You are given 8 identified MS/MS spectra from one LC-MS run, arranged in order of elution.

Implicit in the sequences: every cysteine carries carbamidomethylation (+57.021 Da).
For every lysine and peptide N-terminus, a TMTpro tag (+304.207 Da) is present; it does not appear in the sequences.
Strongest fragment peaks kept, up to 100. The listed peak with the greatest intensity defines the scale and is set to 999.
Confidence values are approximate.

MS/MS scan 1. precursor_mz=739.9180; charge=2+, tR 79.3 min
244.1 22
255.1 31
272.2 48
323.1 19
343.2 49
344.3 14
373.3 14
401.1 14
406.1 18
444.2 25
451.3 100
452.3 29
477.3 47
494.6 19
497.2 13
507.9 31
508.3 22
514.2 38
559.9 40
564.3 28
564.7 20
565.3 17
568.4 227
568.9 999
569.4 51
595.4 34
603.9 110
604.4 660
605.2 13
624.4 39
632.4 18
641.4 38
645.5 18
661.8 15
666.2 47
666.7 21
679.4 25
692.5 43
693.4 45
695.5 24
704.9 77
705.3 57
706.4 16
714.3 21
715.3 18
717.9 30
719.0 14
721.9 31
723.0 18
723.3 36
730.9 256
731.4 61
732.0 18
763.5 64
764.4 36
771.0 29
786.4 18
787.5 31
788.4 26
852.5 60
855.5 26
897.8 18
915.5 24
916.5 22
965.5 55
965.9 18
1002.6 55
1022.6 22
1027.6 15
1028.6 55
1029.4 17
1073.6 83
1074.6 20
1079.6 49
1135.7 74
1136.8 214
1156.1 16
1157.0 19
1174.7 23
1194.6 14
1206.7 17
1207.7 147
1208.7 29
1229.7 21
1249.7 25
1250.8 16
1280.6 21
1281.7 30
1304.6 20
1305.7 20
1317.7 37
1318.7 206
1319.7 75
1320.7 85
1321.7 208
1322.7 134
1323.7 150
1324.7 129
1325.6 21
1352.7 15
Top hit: TAFDLLGGQPR (fairly high, 90%)
Mods: only the fixed ones
Cleavages seen: 8 of 10
Assigned peaks: 730.9 -> precursor-H2O++, 1207.7 -> b9+, 1073.6 -> y10+, 852.5 -> b5+, 965.5 -> b6+, 1002.6 -> y9+, 1079.6 -> b8+, 272.2 -> y2+, 477.3 -> b2+, 624.4 -> b3+, 514.2 -> y5+, 723.3 -> y7-NH3+, 255.1 -> y2-NH3+, 1208.7 -> b9+ iso1, 855.5 -> y8+, 1022.6 -> b7+, 1074.6 -> y10+ iso1

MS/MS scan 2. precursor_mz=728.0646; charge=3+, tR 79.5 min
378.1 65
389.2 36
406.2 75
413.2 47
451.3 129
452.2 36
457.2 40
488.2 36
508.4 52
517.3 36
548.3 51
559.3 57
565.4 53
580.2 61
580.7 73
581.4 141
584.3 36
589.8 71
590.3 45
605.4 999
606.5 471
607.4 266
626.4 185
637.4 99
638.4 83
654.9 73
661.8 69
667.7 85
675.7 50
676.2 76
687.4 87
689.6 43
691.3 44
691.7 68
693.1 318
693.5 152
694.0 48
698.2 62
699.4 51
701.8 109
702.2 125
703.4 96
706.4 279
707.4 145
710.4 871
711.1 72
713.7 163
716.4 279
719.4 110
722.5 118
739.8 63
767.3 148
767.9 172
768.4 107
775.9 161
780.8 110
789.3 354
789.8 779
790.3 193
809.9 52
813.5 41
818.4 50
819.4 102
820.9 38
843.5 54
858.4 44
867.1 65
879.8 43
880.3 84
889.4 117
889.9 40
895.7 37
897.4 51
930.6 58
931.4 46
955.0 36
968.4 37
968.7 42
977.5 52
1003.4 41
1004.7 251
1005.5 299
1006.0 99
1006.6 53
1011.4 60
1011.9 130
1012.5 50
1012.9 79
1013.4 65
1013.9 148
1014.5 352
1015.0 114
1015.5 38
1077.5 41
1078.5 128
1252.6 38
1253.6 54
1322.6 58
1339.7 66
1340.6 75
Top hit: TPSIWDTFSHTPGK (high, 99%)
Mods: only the fixed ones
Cleavages seen: 11 of 13
Assigned peaks: 605.4 -> y3+, 789.8 -> b11++, 606.5 -> y3+ iso1, 706.4 -> y4+, 1004.7 -> b6+, 707.4 -> y4+ iso1, 451.3 -> y1+, 889.4 -> b5+, 406.2 -> b1+, 1339.7 -> b9+, 930.6 -> y6+, 843.5 -> y5+, 508.4 -> y2+, 590.3 -> b3+, 1077.5 -> y7+, 1252.6 -> b8+, 452.2 -> y1+ iso1

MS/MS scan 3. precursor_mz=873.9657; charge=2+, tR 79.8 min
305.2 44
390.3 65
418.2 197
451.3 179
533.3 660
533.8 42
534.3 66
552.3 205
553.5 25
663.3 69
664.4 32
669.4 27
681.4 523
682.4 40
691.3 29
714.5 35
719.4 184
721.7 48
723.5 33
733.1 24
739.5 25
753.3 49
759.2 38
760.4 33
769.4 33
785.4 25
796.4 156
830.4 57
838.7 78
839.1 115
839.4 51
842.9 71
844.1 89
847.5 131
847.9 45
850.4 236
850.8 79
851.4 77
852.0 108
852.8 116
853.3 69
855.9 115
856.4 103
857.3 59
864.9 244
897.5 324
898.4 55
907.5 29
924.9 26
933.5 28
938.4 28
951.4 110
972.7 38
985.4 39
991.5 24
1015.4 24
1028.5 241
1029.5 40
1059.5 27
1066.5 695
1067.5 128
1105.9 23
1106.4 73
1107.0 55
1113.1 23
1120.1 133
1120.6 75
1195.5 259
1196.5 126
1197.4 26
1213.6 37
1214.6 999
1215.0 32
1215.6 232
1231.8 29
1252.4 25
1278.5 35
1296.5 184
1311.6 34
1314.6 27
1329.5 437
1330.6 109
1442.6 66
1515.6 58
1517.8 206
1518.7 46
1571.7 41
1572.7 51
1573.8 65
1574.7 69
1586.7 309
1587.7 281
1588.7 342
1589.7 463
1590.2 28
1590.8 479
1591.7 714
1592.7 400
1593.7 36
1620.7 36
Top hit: LDWMTDETK (high, 99%)
Mods: only the fixed ones
Cleavages seen: 8 of 8
Assigned peaks: 1214.6 -> y7+, 1066.5 -> b6+, 533.3 -> b2+, 681.4 -> y3+, 1329.5 -> y8+, 897.5 -> y5+, 1195.5 -> b7+, 864.9 -> precursor-H2O++, 1028.5 -> y6+, 850.4 -> b4+, 552.3 -> y2+, 418.2 -> b1+, 1296.5 -> b8+, 719.4 -> b3+, 451.3 -> y1+, 796.4 -> y4+, 1067.5 -> b6+ iso1, 1196.5 -> b7+ iso1, 951.4 -> b5+, 1330.6 -> y8+ iso1, 663.3 -> y3-H2O+, 390.3 -> a1+, 898.4 -> y5+ iso1, 682.4 -> y3+ iso1, 1029.5 -> y6+ iso1, 1278.5 -> b8-H2O+, 1311.6 -> y8-H2O+, 933.5 -> b5-H2O+, 553.5 -> y2+ iso1

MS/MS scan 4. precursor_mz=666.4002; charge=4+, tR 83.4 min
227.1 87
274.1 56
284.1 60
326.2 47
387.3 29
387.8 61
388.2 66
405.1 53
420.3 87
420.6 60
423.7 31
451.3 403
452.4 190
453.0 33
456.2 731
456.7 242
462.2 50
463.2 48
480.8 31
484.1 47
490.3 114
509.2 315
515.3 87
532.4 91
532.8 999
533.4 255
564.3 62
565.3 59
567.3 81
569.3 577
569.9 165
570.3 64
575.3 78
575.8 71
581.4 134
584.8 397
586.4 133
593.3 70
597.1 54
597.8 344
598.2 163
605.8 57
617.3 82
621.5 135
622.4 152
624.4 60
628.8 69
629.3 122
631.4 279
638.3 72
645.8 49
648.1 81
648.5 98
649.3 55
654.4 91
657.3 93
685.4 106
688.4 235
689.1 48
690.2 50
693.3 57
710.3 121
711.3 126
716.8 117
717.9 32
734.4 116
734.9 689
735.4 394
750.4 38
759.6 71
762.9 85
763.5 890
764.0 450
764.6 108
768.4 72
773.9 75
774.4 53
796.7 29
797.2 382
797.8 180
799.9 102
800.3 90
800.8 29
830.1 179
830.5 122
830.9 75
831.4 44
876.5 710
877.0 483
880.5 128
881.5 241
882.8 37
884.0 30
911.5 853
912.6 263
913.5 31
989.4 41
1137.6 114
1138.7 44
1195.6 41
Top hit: LVDKPPPLGPEPEVAQLVR (high, 99%)
Mods: only the fixed ones
Cleavages seen: 11 of 18
Assigned peaks: 532.8 -> b4++, 763.5 -> b9++, 911.5 -> y8+, 456.2 -> y8++, 876.5 -> b11++, 734.9 -> b8++, 569.3 -> y10++, 597.8 -> y11++, 912.6 -> y8+ iso1, 581.4 -> b5++, 586.4 -> y5+, 1137.6 -> y10+, 685.4 -> y6+, 799.9 -> y15++, 654.4 -> y12++, 515.3 -> y4+, 274.1 -> y2+, 387.3 -> y3+

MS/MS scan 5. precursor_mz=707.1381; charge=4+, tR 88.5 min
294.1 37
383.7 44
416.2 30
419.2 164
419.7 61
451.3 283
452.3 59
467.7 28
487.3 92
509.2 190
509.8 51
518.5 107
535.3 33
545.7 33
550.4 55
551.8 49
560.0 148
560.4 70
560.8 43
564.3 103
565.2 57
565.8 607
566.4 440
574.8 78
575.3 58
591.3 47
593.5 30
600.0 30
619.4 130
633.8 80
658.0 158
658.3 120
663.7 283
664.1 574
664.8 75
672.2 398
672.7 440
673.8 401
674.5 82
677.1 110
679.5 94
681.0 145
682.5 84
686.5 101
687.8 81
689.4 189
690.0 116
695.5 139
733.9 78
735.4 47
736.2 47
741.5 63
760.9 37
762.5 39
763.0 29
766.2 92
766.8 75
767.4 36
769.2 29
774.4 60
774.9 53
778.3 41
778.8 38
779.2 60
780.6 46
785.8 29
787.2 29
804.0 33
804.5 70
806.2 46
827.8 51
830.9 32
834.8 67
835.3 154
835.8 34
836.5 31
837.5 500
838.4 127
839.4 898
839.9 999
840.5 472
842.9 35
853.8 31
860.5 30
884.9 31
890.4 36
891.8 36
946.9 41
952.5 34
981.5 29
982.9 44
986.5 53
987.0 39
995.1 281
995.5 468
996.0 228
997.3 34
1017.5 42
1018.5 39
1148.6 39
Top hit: QGEFAPTLPVVPGHEFAGTVAALGR (fairly high, 90%)
Mods: only the fixed ones
Cleavages seen: 7 of 24
Assigned peaks: 839.9 -> y17++, 664.1 -> y20+++, 837.5 -> b5+, 995.5 -> y20++, 560.0 -> y17+++, 619.4 -> b3+, 838.4 -> b5+ iso1, 518.5 -> b7++, 487.3 -> y5+, 766.2 -> b4+, 687.8 -> y21+++ or y7+, 591.3 -> a3+, 1148.6 -> b8+, 416.2 -> y4+

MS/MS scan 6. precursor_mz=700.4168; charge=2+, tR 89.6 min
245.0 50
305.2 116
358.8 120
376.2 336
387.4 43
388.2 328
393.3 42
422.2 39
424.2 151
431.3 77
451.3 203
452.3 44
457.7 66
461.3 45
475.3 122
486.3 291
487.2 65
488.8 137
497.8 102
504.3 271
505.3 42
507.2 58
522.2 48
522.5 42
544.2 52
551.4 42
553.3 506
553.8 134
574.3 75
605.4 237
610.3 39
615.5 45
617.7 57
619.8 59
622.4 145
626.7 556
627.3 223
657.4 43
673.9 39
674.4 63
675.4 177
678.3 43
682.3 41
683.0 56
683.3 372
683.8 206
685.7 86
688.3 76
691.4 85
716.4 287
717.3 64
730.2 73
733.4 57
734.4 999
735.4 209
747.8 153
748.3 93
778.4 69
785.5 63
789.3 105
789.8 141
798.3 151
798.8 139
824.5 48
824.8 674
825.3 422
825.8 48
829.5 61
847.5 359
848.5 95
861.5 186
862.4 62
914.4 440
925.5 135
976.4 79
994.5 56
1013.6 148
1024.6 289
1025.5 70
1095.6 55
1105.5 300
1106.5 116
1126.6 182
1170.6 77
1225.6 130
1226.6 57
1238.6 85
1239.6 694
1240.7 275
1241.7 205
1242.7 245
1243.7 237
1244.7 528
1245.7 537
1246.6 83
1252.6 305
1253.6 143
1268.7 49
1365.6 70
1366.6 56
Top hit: AVFYEVLVR (fairly high, 90%)
Mods: only the fixed ones
Cleavages seen: 8 of 8
Assigned peaks: 914.4 -> b5+, 376.2 -> b1+, 486.3 -> y4+, 1024.6 -> y8+, 1126.6 -> b7+, 1013.6 -> b6+, 622.4 -> b3+, 925.5 -> y7+, 1225.6 -> b8+, 475.3 -> b2+, 691.4 -> precursor-H2O++, 1025.5 -> y8+ iso1, 778.4 -> y6+, 487.2 -> y4+ iso1, 785.5 -> b4+, 1226.6 -> b8+ iso1, 615.5 -> y5+, 387.4 -> y3+

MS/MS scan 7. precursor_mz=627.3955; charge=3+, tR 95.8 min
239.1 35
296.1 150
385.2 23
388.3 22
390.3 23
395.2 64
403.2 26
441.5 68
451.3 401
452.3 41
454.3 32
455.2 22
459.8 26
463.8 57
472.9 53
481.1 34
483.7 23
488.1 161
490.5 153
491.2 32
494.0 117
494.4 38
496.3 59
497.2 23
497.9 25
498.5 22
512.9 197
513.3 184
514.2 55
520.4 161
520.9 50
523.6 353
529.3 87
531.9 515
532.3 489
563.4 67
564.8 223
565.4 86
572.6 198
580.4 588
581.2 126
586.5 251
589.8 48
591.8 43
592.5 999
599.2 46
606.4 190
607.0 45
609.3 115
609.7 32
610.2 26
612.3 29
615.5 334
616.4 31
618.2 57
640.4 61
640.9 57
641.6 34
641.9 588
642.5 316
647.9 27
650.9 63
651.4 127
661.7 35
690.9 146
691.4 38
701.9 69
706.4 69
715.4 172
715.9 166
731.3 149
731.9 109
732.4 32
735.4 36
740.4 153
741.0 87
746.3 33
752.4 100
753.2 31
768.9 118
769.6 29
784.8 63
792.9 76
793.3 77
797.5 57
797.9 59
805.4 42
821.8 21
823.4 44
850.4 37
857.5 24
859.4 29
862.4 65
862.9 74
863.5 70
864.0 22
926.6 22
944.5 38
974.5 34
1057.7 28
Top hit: LVGLGLSLATAEK (fairly high, 90%)
Mods: only the fixed ones
Cleavages seen: 8 of 12
Assigned peaks: 641.9 -> b11-H2O++, 580.4 -> y2+, 451.3 -> y1+, 615.5 -> b10++, 564.8 -> b9++, 606.4 -> b10-H2O++, 715.4 -> b12++, 520.4 -> b8-H2O++, 651.4 -> y3+, 581.2 -> y2+ iso1, 731.9 -> y12++, 752.4 -> y4+, 529.3 -> b8++, 823.4 -> y5+, 452.3 -> y1+ iso1, 944.5 -> b7+, 1057.7 -> b8+, 857.5 -> b6+, 390.3 -> a1+

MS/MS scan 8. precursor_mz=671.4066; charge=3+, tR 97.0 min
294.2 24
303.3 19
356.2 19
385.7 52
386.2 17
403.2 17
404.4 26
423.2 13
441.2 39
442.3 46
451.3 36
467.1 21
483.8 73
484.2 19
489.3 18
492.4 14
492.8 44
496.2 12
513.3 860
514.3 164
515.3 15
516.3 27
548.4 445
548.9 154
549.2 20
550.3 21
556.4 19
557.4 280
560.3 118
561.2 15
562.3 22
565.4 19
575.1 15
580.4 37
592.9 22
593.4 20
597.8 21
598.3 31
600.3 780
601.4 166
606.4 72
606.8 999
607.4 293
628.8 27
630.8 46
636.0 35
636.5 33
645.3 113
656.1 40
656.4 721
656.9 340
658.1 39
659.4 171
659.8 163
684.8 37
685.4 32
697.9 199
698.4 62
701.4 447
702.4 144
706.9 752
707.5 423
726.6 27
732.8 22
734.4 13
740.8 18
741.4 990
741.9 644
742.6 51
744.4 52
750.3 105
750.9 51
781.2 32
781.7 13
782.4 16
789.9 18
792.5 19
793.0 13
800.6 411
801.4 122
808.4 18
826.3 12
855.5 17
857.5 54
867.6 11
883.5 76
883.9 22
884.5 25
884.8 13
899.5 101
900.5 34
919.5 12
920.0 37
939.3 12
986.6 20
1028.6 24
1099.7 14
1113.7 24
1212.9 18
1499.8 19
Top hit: LAALPITEVVTSPLQR (high, 99%)
Mods: only the fixed ones
Cleavages seen: 8 of 15
Assigned peaks: 606.8 -> b9++, 741.4 -> b12-H2O++, 513.3 -> y4+, 600.3 -> y5+, 706.9 -> b11++, 656.4 -> b10++, 701.4 -> y6+, 548.4 -> b8-H2O++, 800.6 -> y7+, 557.4 -> b8++, 697.9 -> b11-H2O++, 601.4 -> y5+ iso1, 514.3 -> y4+ iso1, 702.4 -> y6+ iso1, 801.4 -> y7+ iso1, 560.3 -> b3+, 750.3 -> b12++, 899.5 -> y8+, 883.5 -> b6+, 900.5 -> y8+ iso1, 1028.6 -> y9+, 1113.7 -> b8+, 561.2 -> b3+ iso1

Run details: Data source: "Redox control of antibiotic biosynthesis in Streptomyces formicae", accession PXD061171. The analysed material came from Streptomyces formicae. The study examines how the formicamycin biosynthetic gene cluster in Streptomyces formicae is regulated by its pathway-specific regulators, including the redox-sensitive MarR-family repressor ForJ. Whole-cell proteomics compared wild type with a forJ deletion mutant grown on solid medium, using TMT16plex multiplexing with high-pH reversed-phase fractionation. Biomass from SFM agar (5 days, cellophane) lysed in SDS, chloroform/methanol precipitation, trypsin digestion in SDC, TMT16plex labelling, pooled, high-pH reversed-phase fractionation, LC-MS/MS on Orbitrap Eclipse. Recorded for this sample: material: whole-cell biomass; medium: SFM agar; time: 5 days growth. Cleavage enzyme: trypsin. Spectra from Orbitrap Eclipse, fragmentation method CID. Fragment tolerance: 0.5 m/z.